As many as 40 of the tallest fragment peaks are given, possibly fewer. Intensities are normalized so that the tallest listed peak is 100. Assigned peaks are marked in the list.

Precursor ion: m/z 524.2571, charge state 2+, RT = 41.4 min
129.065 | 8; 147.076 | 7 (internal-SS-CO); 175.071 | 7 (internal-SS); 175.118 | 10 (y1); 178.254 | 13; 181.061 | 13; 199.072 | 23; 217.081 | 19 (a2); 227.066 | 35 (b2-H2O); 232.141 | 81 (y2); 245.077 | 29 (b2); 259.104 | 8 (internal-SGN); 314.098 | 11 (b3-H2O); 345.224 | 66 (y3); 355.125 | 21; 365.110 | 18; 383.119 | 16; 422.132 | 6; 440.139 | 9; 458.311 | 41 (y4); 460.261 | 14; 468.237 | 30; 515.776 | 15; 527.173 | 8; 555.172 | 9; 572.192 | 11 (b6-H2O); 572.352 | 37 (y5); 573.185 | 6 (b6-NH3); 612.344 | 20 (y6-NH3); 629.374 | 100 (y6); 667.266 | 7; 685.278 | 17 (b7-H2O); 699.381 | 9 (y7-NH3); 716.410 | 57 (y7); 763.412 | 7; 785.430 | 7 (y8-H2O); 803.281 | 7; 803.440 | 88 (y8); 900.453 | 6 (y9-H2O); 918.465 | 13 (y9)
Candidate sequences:
- EDSSGNLLGR - 0.99
Modified residues: none | Precursor mass error: +0.4 ppm | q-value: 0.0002 | Protein match: Cellular tumor antigen p53 (TP53, P04637) | Position in protein: 258-267 | Species: Homo sapiens | Precursor neutral mass: 1046.500 Da | Order not fixed by the main ion series: none

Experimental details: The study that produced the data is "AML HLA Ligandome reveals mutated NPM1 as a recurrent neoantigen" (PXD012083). Organism(s): Homo sapiens. The sample: clinical group: acute myeloid leukemia; extract: HLA-bound peptides (immunoprecipitation). No protease was added before measurement. Fragmentation was done with HCD.